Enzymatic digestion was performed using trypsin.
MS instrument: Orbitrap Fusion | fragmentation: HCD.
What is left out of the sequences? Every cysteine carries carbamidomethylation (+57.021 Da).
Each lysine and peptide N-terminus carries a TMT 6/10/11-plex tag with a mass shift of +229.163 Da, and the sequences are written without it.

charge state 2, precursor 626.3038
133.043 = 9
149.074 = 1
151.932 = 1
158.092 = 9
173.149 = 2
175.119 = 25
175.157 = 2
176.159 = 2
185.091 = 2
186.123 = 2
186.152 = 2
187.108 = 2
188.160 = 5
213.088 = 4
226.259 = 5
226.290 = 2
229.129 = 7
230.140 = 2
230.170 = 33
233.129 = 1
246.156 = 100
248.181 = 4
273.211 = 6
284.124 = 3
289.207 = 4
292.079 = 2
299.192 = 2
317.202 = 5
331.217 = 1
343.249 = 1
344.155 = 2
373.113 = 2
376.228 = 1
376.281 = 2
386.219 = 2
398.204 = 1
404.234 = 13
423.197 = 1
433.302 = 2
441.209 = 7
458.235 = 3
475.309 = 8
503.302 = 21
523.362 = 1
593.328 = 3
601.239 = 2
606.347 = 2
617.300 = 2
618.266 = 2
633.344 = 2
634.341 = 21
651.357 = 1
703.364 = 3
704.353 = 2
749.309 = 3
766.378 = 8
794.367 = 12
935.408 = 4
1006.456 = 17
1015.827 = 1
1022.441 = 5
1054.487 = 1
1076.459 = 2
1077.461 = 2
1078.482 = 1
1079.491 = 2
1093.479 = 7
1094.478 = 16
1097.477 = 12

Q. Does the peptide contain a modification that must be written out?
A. No reportable modification.

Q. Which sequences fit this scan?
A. SSVMCPDAR
Confidence in the match: 0.99

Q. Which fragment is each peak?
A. 175.119 [y1], 246.156 [y2], 458.235 [y4], 618.266 [y5], 749.309 [y6], 935.408 [y8], 317.202 [b1], 404.234 [b2], 503.302 [b3], 634.341 [b4], 794.367 [b5], 1006.456 [b7], 158.092 [y1-NH3], 229.129 [y2-NH3], 344.155 [y3-NH3], 441.209 [y4-NH3], 601.239 [y5-NH3], 386.219 [b2-H2O], 289.207 [a1], 475.309 [a3], 606.347 [a4], 766.378 [a5], 617.300 [precursor-H2O(2+)], 185.091 [internal-PD-CO], 187.108 [internal-SV], 213.088 [internal-PD], 284.124 [internal-PDA], 292.079 [internal-MC], 133.043 [immonium C(cam)], 230.170 [cleaved tag]

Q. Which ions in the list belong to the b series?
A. b1, b2, b3, b4, b5 and b7.

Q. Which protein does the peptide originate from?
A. Progranulin (GRN, P28799), residues 204 to 212.